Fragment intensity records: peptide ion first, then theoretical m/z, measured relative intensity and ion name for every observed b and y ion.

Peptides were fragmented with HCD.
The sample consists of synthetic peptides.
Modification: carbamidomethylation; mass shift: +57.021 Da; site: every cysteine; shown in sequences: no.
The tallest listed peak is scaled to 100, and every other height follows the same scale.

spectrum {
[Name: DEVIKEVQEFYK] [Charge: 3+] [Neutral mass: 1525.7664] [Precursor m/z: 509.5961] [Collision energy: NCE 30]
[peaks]
(147.113, 25%) y1
(245.077, 95%) b2
(310.176, 13%) y2
(344.145, 14%) b3
(357.676, 2%) y5²⁺
(407.211, 2%) y6²⁺
(457.245, 13%) y3
(535.772, 79%) b9²⁺
(586.287, 20%) y4
(592.322, 79%) y9²⁺
(641.856, 100%) y10²⁺
(706.377, 4%) y11²⁺
(714.346, 22%) y5
(813.414, 17%) y6
(942.457, 31%) y7
(1070.536, 16%) b9
}

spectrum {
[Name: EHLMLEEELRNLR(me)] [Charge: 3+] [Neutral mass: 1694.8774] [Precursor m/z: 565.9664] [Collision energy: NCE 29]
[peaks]
(189.135, 2%) y1
(267.109, 20%) b2
(343.227, 7%) y5²⁺
(380.193, 9%) b3
(407.748, 3%) y6²⁺
(472.270, 5%) y7²⁺
(511.233, 1%) b4
(536.791, 10%) y8²⁺
(593.333, 30%) y9²⁺
(658.853, 69%) y10²⁺
(715.395, 100%) y11²⁺
}

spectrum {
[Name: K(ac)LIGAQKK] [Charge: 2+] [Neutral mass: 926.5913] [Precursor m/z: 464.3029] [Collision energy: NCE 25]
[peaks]
(284.197, 43%) b2
(397.281, 23%) b3
(531.325, 49%) y5
(644.409, 100%) y6
(757.493, 13%) y7
}

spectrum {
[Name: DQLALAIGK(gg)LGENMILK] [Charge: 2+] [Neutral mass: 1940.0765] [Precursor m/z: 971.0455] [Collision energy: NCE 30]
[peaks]
(147.113, 9%) y1
(244.093, 66%) b2
(260.197, 19%) y2
(357.177, 67%) b3
(373.281, 6%) y3
(428.214, 80%) b4
(504.321, 3%) y4
(541.298, 31%) b5
(580.329, 3%) y9²⁺
(612.335, 60%) b6
(618.364, 11%) y5
(665.382, 5%) y11²⁺
(700.900, 6%) y12²⁺
(725.419, 18%) b7
(747.407, 8%) y6
(757.442, 6%) y13²⁺
(792.961, 6%) y14²⁺
(804.428, 38%) y7
(849.503, 9%) y15²⁺
(917.512, 33%) y8
(1159.650, 23%) y9
(1216.672, 100%) y10
(1329.756, 43%) y11
(1400.793, 38%) y12
(1513.877, 19%) y13
(1584.914, 6%) y14
}

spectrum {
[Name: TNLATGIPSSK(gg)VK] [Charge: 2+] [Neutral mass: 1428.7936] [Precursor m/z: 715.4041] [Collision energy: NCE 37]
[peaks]
(147.113, 11%) y1
(216.098, 88%) b2
(246.181, 2%) y2
(329.182, 30%) b3
(380.222, 3%) y6²⁺
(400.219, 57%) b4
(488.319, 18%) y3
(558.288, 6%) b6
(575.351, 16%) y4
(662.383, 11%) y5
(671.372, 3%) b7
(759.436, 100%) y6
(872.520, 6%) y7
(929.541, 9%) y8
(1030.589, 10%) y9
(1101.626, 7%) y10
}

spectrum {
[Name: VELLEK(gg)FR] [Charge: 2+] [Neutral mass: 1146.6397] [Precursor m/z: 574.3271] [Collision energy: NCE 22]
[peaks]
(175.119, 12%) y1
(229.118, 100%) b2
(322.187, 21%) y2
(342.202, 60%) b3
(403.730, 4%) y5²⁺
(455.286, 20%) b4
(460.272, 76%) y6²⁺
(524.793, 20%) y7²⁺
(564.325, 36%) y3
(584.329, 13%) b5
(693.368, 93%) y4
(806.452, 76%) y5
(826.467, 12%) b6
(919.536, 100%) y6
(973.535, 9%) b7
(1048.579, 9%) y7
}

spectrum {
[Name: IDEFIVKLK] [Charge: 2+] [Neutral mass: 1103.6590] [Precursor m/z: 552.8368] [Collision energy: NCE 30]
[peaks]
(147.113, 38%) y1
(229.118, 50%) b2
(260.197, 17%) y2
(358.161, 23%) b3
(388.292, 28%) y3
(438.781, 12%) y7²⁺
(487.360, 39%) y4
(496.295, 38%) y8²⁺
(505.229, 42%) b4
(600.444, 33%) y5
(747.513, 48%) y6
(845.477, 20%) b7
(876.555, 54%) y7
(991.582, 100%) y8
}

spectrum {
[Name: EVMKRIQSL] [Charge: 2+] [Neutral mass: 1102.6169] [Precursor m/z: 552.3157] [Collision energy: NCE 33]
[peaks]
(132.102, 12%) y1
(219.134, 20%) y2
(229.118, 23%) b2
(438.260, 28%) y7²⁺
(486.768, 17%) b8²⁺
(487.794, 10%) y8²⁺
(616.378, 19%) y5
(644.355, 6%) b5
(744.473, 36%) y6
(875.513, 100%) y7
(885.497, 9%) b7
(972.530, 6%) b8
}

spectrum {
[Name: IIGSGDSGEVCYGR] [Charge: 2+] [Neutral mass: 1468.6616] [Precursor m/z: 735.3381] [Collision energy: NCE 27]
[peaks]
(227.175, 26%) b2
(232.140, 6%) y2
(284.197, 7%) b3
(371.229, 3%) b4
(395.204, 7%) y3
(543.277, 2%) b6
(550.227, 1%) y10²⁺
(555.234, 16%) y4
(593.743, 2%) y11²⁺
(622.254, 16%) y12²⁺
(654.303, 13%) y5
(678.796, 22%) y13²⁺
(783.345, 5%) y6
(816.373, 1%) b9
(840.367, 15%) y7
(915.442, 1%) b10
(927.399, 20%) y8
(1042.426, 9%) y9
(1099.447, 19%) y10
(1186.479, 12%) y11
(1243.501, 100%) y12
(1356.585, 4%) y13
}

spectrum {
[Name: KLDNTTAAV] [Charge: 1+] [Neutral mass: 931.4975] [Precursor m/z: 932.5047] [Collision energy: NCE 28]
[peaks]
(357.213, 14%) b3
(471.256, 9%) b4
(572.304, 21%) b5
(673.352, 36%) b6
(744.389, 91%) b7
(815.426, 100%) b8
}

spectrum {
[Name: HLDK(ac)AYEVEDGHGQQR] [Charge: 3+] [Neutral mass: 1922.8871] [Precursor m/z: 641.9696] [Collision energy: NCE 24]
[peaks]
(175.119, 2%) y1
(251.150, 36%) b2
(313.162, 14%) y5²⁺
(341.673, 24%) y6²⁺
(366.177, 6%) b3
(385.695, 5%) b6²⁺
(399.186, 13%) y7²⁺
(431.236, 1%) y3
(450.217, 11%) b7²⁺
(463.707, 10%) y8²⁺
(488.258, 24%) y4
(499.751, 4%) b8²⁺
(513.242, 21%) y9²⁺
(536.283, 5%) b4
(607.320, 21%) b5
(625.316, 8%) y5
(682.338, 14%) y6
(694.813, 10%) y12²⁺
(718.826, 15%) b12²⁺
(747.336, 5%) b13²⁺
(770.383, 13%) b6
(779.866, 16%) y13²⁺
(797.365, 18%) y7
(811.366, 3%) b14²⁺
(837.379, 100%) y14²⁺
(875.395, 5%) b15²⁺
(893.921, 36%) y15²⁺
(899.426, 26%) b7
(926.407, 18%) y8
(998.494, 9%) b8
(1025.476, 9%) y9
(1127.537, 7%) b9
(1154.518, 6%) y10
(1242.564, 9%) b10
(1299.585, 5%) b11
}